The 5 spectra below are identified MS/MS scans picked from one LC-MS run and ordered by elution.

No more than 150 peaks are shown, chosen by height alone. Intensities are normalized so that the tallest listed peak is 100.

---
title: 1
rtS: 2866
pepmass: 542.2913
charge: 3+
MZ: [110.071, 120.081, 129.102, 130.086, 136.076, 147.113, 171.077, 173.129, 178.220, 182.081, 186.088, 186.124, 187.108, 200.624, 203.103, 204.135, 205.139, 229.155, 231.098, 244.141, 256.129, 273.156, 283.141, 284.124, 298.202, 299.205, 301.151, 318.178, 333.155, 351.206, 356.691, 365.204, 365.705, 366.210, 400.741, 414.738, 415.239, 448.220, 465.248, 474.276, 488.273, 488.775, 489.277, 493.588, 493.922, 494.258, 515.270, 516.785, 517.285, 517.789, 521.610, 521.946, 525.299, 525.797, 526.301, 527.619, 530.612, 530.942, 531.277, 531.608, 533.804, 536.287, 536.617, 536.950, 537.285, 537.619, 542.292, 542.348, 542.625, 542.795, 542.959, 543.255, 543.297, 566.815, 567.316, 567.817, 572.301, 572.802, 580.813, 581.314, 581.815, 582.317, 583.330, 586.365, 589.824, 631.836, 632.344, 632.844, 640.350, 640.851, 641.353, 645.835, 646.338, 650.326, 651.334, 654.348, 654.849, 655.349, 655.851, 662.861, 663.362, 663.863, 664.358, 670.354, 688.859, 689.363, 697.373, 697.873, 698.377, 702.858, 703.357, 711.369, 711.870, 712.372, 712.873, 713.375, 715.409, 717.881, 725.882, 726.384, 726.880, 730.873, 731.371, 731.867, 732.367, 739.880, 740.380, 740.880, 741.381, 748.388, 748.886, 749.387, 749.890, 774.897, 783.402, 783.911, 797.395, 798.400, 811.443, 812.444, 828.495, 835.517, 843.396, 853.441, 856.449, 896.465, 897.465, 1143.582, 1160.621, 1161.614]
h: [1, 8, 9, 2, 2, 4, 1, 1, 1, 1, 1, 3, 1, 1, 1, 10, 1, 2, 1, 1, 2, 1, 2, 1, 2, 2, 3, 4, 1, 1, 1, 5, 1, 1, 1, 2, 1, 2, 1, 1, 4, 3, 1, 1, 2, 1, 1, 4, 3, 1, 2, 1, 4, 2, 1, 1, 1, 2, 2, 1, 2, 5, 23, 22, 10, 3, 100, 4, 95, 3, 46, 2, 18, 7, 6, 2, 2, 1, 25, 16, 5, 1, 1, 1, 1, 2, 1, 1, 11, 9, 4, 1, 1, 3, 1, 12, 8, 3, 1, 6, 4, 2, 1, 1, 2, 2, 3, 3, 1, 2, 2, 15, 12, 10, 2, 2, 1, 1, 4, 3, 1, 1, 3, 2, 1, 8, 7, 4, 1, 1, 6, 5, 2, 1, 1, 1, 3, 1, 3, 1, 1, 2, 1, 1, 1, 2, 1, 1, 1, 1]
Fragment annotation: [(147.113, "y1 +K"), (204.135, "y2 +G"), (318.178, "y3 +N"), (465.248, "y4 +F"), (650.326, "y6 +GQ"), (797.395, "y7 +F"), (896.465, "y8 +V"), (244.141, "b2 +RS"), (200.624, "b3^2 +R"), (365.204, "b6^2 +SIE"), (414.738, "b7^2 +V"), (488.273, "b8^2 +F"), (516.785, "b9^2 +G"), (1160.621, "b10 +Q"), (580.813, "b10^2"), (654.348, "b11^2 +F"), (711.369, "b12^2 +N"), (739.880, "b13^2 +G"), (129.102, "y1-18"), (130.086, "y1-17"), (186.124, "y2-18"), (187.108, "y2-17"), (301.151, "y3-17"), (448.220, "y4-17"), (725.882, "y13-18^2"), (583.330, "b5-17"), (356.691, "b6-17^2"), (811.443, "b7-17"), (1143.582, "b10-17"), (572.301, "b10-17^2"), (645.835, "b11-17^2"), (702.858, "b12-17^2"), (730.873, "b13-18^2"), (731.371, "b13-17^2"), (536.287, "precursor-18^3"), (536.617, "precursor-17^3"), (542.292, "precursor^3"), (186.088, "GQ internal"), (333.155, "FGQ internal"), (120.081, "imm. F"), (205.139, "y2 13C"), (365.705, "b6^2 13C"), (366.210, "b6^2 13C2"), (415.239, "b7^2 13C"), (488.775, "b8^2 13C"), (489.277, "b8^2 13C2"), (517.285, "b9^2 13C"), (517.789, "b9^2 13C2"), (536.950, "precursor-17^3 13C"), (537.285, "precursor-17^3 13C2"), (537.619, "precursor-17^3 13C3"), (542.625, "precursor^3 13C"), (542.959, "precursor^3 13C2"), (543.297, "precursor^3 13C3"), (572.802, "b10-17^2 13C"), (581.314, "b10^2 13C"), (581.815, "b10^2 13C2"), (582.317, "b10^2 13C3"), (646.338, "b11-17^2 13C"), (651.334, "y6 13C"), (654.849, "b11^2 13C"), (655.349, "b11^2 13C2"), (655.851, "b11^2 13C3"), (703.357, "b12-17^2 13C"), (711.870, "b12^2 13C"), (712.372, "b12^2 13C2"), (712.873, "b12^2 13C3"), (726.384, "y13-18^2 13C"), (726.880, "y13-18^2 13C2"), (731.867, "b13-17^2 13C"), (732.367, "b13-17^2 13C2"), (740.380, "b13^2 13C"), (740.880, "b13^2 13C2"), (741.381, "b13^2 13C3"), (798.400, "y7 13C"), (812.444, "b7-17 13C"), (897.465, "y8 13C")]
Assignment: RSRSIEVFGQFNGK
Assignment confidence: near certain
Share of listed intensity explained: 79%
Backbone bonds with an ion: 10 of 13
Protein match: Complement component C9 (C9, P02748)
Residues: 63-76
Measured neutral mass: 1623.852 Da
Order not fixed by the main ion series: R1-S2, S4-E6

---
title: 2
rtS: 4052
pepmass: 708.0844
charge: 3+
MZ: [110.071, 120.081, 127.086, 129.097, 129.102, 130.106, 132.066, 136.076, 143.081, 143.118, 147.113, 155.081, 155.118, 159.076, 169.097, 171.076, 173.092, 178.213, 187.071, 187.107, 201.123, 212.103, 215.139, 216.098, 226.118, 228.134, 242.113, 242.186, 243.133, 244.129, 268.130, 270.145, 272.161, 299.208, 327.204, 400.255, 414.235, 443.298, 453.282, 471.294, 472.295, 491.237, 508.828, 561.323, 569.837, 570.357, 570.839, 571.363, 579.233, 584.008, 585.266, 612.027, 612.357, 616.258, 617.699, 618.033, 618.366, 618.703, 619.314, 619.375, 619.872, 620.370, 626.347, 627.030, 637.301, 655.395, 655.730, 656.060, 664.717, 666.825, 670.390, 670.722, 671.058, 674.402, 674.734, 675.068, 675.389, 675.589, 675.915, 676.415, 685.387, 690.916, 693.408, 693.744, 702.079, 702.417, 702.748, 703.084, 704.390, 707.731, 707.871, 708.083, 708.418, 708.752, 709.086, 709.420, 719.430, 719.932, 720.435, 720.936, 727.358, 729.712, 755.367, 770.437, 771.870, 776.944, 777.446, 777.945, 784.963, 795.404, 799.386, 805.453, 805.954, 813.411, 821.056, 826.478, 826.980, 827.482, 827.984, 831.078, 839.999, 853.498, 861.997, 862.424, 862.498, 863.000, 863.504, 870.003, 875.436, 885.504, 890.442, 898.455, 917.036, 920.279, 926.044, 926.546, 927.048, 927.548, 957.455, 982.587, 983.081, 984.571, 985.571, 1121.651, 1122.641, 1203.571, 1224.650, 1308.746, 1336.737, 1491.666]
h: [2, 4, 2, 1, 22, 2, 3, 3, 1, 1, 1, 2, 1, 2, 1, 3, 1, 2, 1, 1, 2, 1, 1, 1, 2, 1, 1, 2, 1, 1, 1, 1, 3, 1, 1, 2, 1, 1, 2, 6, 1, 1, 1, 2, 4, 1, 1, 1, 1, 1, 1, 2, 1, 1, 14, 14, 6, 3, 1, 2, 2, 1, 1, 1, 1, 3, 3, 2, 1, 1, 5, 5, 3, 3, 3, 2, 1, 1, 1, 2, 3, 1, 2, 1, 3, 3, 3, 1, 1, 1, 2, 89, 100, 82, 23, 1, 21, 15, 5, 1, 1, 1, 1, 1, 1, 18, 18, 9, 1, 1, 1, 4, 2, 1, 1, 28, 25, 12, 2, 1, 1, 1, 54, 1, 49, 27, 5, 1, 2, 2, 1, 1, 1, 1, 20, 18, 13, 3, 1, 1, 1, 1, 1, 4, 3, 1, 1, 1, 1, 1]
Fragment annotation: [(569.837, "y10^2"), (675.915, "y12^2 +LV"), (719.430, "y13^2 +S"), (776.944, "y14^2 +D"), (826.478, "y15^2 +V"), (861.997, "y16^2 +A"), (926.044, "y17^2 +K"), (617.699, "y17^3"), (982.587, "y18^2 +I"), (655.395, "y18^3"), (674.402, "y19^3 +G"), (159.076, "b2 +TG"), (272.161, "b3 +I"), (400.255, "b4 +K"), (471.294, "b5 +A"), (570.357, "b6 +V"), (685.387, "b7 +D"), (885.504, "b9 +SL"), (984.571, "b10 +V"), (853.498, "y7-18"), (1121.651, "y10-17"), (561.323, "y10-17^2"), (917.036, "y17-18^2"), (453.282, "b5-18"), (443.298, "a5"), (702.079, "precursor-18^3"), (708.083, "precursor^3"), (201.123, "SL internal"), (215.139, "EL-28 internal"), (242.186, "IK internal"), (243.133, "EL internal"), (299.208, "GIK internal"), (414.235, "KAVD internal"), (472.295, "b5 13C"), (618.033, "y17^3 13C"), (618.366, "y17^3 13C2"), (618.703, "y17^3 13C3"), (655.730, "y18^3 13C"), (656.060, "y18^3 13C2"), (674.734, "y19^3 13C"), (675.068, "y19^3 13C2"), (676.415, "y12^2 13C"), (702.417, "precursor-18^3 13C"), (702.748, "precursor-18^3 13C2"), (703.084, "precursor-18^3 13C3"), (708.418, "precursor^3 13C"), (708.752, "precursor^3 13C2"), (709.086, "precursor^3 13C3"), (719.932, "y13^2 13C"), (720.435, "y13^2 13C2"), (720.936, "y13^2 13C3"), (777.446, "y14^2 13C"), (777.945, "y14^2 13C2"), (826.980, "y15^2 13C"), (827.482, "y15^2 13C2"), (827.984, "y15^2 13C3"), (862.498, "y16^2 13C"), (863.000, "y16^2 13C2"), (863.504, "y16^2 13C3"), (926.546, "y17^2 13C"), (927.048, "y17^2 13C2"), (927.548, "y17^2 13C3"), (983.081, "y18^2 13C")]
Assignment: TGIKAVDSLVPIGRGQRELI
Assignment confidence: very likely
Share of listed intensity explained: 84%
Backbone bonds with an ion: 10 of 19
Protein match: ATP synthase F(1) complex subunit alpha, mitochondrial (ATP5F1A, P25705)
Residues: 191-210
Measured neutral mass: 2121.231 Da
Order not fixed by the main ion series: P11-I20

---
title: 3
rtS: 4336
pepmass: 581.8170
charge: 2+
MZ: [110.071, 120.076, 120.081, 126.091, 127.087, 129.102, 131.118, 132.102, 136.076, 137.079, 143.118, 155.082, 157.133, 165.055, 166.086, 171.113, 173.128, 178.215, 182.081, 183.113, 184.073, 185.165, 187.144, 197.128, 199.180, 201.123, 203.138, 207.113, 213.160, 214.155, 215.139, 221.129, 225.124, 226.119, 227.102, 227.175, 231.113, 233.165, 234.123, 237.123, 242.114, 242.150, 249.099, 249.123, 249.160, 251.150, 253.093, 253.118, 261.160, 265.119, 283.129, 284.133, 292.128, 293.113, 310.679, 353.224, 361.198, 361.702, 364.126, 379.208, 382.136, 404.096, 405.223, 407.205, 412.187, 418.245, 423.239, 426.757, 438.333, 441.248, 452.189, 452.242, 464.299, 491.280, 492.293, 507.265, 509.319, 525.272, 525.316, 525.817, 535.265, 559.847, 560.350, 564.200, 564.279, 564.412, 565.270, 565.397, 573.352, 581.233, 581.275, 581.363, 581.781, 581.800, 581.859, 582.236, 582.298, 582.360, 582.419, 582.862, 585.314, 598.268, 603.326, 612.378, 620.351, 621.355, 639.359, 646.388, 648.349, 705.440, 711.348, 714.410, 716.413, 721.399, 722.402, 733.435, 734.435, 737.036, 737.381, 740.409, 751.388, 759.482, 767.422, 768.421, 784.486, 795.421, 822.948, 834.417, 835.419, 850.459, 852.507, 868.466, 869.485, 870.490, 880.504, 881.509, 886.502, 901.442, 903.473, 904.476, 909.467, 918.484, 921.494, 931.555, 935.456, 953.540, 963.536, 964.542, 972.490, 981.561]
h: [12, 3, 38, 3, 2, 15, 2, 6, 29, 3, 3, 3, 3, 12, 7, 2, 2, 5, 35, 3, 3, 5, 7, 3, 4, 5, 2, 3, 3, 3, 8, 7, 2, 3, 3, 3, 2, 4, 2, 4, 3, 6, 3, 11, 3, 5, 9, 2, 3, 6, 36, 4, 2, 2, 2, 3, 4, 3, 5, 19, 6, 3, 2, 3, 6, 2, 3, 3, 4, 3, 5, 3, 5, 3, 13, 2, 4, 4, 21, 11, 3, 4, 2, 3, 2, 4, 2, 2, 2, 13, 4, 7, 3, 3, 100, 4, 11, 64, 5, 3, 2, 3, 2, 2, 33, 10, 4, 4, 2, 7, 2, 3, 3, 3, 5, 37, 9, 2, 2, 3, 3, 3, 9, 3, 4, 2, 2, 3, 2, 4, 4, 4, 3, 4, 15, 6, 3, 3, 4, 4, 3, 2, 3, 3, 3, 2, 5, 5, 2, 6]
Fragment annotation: [(182.081, "y1 +Y"), (283.129, "y2 +T"), (525.272, "y8^2"), (242.150, "b2 +LQ"), (379.208, "b3 +H"), (492.293, "b4 +L"), (620.351, "b5 +Q"), (310.679, "b5^2"), (733.435, "b6 +I"), (880.504, "b7 +F"), (981.561, "b8 +T"), (491.280, "b8^2"), (265.119, "y2-18"), (412.187, "y3-18"), (903.473, "y7-18"), (452.242, "y7-18^2"), (225.124, "b2-17"), (361.198, "b3-18"), (603.326, "b5-17"), (716.413, "b6-17"), (963.536, "b8-18"), (214.155, "a2"), (464.299, "a4"), (705.440, "a6"), (852.507, "a7"), (221.129, "FT-28 internal"), (231.113, "FT-18 internal"), (233.165, "IF-28 internal"), (249.123, "FT internal"), (251.150, "HL internal"), (261.160, "IF internal"), (507.265, "QHLQ internal"), (110.071, "imm. H"), (120.081, "imm. F"), (136.076, "imm. Y"), (137.079, "imm. Y 13C"), (284.133, "y2 13C"), (621.355, "b5 13C"), (734.435, "b6 13C"), (881.509, "b7 13C"), (904.476, "y7-18 13C"), (964.542, "b8-18 13C")]
Assignment: LQHLQIFTY
Assignment confidence: near certain
Share of listed intensity explained: 41%
Backbone bonds with an ion: 8 of 8
Protein match: E3 ubiquitin-protein ligase ZNF598 (ZNF598, Q86UK7)
Residues: 151-159
Measured neutral mass: 1161.619 Da
Order not fixed by the main ion series: none

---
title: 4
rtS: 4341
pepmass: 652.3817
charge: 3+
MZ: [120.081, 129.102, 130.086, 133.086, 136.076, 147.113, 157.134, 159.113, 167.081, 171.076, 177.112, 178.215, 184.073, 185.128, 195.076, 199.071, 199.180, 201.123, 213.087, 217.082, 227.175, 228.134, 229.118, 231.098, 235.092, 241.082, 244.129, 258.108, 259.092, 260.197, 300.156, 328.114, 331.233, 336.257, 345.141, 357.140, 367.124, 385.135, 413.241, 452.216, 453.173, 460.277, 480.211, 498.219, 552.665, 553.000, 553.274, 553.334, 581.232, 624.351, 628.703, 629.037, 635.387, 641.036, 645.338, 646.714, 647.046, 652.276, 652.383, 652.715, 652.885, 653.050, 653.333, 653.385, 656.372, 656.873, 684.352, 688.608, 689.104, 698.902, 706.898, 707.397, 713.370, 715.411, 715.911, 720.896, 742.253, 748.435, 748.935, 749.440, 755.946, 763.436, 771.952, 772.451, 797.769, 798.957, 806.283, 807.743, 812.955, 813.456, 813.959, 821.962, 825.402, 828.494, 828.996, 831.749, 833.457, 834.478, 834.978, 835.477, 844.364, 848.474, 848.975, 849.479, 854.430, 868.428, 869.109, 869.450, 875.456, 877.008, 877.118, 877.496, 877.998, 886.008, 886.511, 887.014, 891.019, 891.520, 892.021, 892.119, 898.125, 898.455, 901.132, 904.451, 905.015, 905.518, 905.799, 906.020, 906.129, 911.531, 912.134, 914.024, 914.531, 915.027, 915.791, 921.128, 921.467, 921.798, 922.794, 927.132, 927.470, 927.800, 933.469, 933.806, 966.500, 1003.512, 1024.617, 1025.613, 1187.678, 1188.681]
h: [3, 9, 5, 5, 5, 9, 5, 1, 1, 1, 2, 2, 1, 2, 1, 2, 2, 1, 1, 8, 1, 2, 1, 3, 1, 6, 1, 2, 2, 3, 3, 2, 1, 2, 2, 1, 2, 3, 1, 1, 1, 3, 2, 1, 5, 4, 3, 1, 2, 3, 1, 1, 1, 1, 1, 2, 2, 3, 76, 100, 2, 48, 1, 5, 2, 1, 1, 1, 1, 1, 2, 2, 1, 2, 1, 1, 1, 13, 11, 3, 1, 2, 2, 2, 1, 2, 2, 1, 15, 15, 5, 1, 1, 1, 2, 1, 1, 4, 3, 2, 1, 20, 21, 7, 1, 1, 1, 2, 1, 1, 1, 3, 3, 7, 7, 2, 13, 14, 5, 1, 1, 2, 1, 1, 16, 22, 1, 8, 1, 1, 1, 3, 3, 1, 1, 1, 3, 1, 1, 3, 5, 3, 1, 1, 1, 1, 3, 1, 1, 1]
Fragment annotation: [(147.113, "y1 +K"), (260.197, "y2 +L"), (331.233, "y3 +A"), (460.277, "y4 +E"), (715.411, "y13^2"), (771.952, "y14^2 +I"), (828.494, "y15^2 +L"), (552.665, "y15^3"), (886.008, "y16^2 +D"), (628.703, "y17^3 +L"), (185.128, "b2 +AL"), (300.156, "b3 +D"), (413.241, "b4 +L"), (748.435, "b14^2"), (812.955, "b15^2 +E"), (848.474, "b16^2 +A"), (905.015, "b17^2 +L"), (129.102, "y1-18"), (130.086, "y1-17"), (656.372, "y12-17^2"), (706.898, "y13-17^2"), (763.436, "y14-17^2"), (877.008, "y16-18^2"), (877.496, "y16-17^2"), (157.134, "a2"), (652.383, "precursor^3"), (553.000, "y15^3 13C"), (553.334, "y15^3 13C2"), (629.037, "y17^3 13C"), (652.715, "precursor^3 13C"), (653.050, "precursor^3 13C2"), (653.385, "precursor^3 13C3"), (656.873, "y12-17^2 13C"), (707.397, "y13-17^2 13C"), (715.911, "y13^2 13C"), (748.935, "b14^2 13C"), (749.440, "b14^2 13C2"), (772.451, "y14^2 13C"), (813.456, "b15^2 13C"), (813.959, "b15^2 13C2"), (828.996, "y15^2 13C"), (848.975, "b16^2 13C"), (849.479, "b16^2 13C2"), (877.998, "y16-17^2 13C"), (886.511, "y16^2 13C"), (887.014, "y16^2 13C2"), (905.518, "b17^2 13C"), (906.020, "b17^2 13C2")]
Assignment: ALDLITSGRRILADEALK
Assignment confidence: very likely
Share of listed intensity explained: 70%
Backbone bonds with an ion: 9 of 17
Protein match: Peroxisomal bifunctional enzyme (EHHADH, Q08426)
Residues: 148-165
Measured neutral mass: 1954.123 Da
Order not fixed by the main ion series: T6-D14

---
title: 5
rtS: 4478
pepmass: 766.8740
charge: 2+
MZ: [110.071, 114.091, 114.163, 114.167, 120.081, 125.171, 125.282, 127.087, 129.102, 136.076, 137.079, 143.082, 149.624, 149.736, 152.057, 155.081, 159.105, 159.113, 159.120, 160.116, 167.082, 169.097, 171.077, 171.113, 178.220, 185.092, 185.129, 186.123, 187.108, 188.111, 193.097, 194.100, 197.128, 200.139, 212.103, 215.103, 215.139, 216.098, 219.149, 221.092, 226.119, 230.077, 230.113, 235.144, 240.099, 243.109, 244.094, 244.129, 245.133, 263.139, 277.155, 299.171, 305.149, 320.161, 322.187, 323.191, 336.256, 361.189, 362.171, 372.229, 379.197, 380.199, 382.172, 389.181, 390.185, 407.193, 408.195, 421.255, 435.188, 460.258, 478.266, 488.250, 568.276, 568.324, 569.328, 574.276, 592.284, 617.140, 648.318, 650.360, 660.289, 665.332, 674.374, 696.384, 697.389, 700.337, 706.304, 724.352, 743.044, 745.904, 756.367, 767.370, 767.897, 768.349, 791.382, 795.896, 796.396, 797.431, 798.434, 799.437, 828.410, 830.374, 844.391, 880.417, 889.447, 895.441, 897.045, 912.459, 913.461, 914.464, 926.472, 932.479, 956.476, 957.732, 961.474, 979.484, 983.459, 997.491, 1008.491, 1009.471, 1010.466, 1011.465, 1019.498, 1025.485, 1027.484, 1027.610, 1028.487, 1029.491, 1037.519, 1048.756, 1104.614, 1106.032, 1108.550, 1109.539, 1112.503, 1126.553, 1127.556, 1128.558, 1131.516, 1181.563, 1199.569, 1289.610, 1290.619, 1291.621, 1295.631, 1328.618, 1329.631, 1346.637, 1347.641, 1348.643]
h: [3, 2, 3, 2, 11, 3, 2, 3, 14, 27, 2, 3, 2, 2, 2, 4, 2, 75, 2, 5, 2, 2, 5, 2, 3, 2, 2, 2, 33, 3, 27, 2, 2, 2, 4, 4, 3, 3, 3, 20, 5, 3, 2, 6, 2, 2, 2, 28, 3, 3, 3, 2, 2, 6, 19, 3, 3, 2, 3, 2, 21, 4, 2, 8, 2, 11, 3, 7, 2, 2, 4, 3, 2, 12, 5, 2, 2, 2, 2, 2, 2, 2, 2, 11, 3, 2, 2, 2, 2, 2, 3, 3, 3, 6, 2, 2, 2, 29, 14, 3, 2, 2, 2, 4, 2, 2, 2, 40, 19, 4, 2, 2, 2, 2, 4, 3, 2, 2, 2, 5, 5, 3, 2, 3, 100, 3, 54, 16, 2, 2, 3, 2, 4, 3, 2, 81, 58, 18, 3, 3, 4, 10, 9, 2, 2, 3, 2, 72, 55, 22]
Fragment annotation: [(322.187, "y2 +RF"), (421.255, "y3 +V"), (568.324, "y4 +F"), (696.384, "y5 +Q"), (797.431, "y6 +T"), (912.459, "y7 +D"), (1027.484, "y8 +D"), (1126.553, "y9 +V"), (1289.610, "y10 +Y"), (1346.637, "y11 +G"), (187.108, "b2 +SV"), (244.129, "b3 +G"), (407.193, "b4 +Y"), (1009.471, "y8-18"), (1010.466, "y8-17"), (1108.550, "y9-18"), (1328.618, "y11-18"), (169.097, "b2-18"), (226.119, "b3-18"), (389.181, "b4-18"), (488.250, "b5-18"), (159.113, "a2"), (379.197, "a4"), (193.097, "GY-28 internal"), (212.103, "TQ-18 internal"), (215.103, "VD internal"), (221.092, "GY internal"), (230.113, "TQ internal"), (235.144, "YV-28 internal"), (263.139, "YV internal"), (320.161, "VGY internal"), (435.188, "GYVD internal"), (120.081, "imm. F"), (136.076, "imm. Y"), (137.079, "imm. Y 13C"), (160.116, "a2 13C"), (188.111, "b2 13C"), (194.100, "GY-28 internal 13C"), (245.133, "b3 13C"), (323.191, "y2 13C"), (380.199, "a4 13C"), (390.185, "b4-18 13C"), (408.195, "b4 13C"), (569.328, "y4 13C"), (697.389, "y5 13C"), (798.434, "y6 13C"), (799.437, "y6 13C2"), (913.461, "y7 13C"), (914.464, "y7 13C2"), (1011.465, "y8-17 13C"), (1028.487, "y8 13C"), (1029.491, "y8 13C2"), (1127.556, "y9 13C"), (1128.558, "y9 13C2"), (1290.619, "y10 13C"), (1291.621, "y10 13C2"), (1329.631, "y11-18 13C"), (1347.641, "y11 13C"), (1348.643, "y11 13C2")]
Assignment: SVGYVDDTQFVRF
Assignment confidence: near certain
Share of listed intensity explained: 81%
Backbone bonds with an ion: 10 of 12
Measured neutral mass: 1531.733 Da
Order not fixed by the main ion series: S1-V2, R12-F13

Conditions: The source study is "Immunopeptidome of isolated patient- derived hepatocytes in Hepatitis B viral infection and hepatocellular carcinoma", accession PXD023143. In terms of species, the sample is from Homo sapiens. Conditions of this sample: extract: HLA-I bound peptides (immunoprecipitation). These peptides were analyzed without prior protease digestion. Run on Orbitrap Fusion Lumos, fragmented with HCD.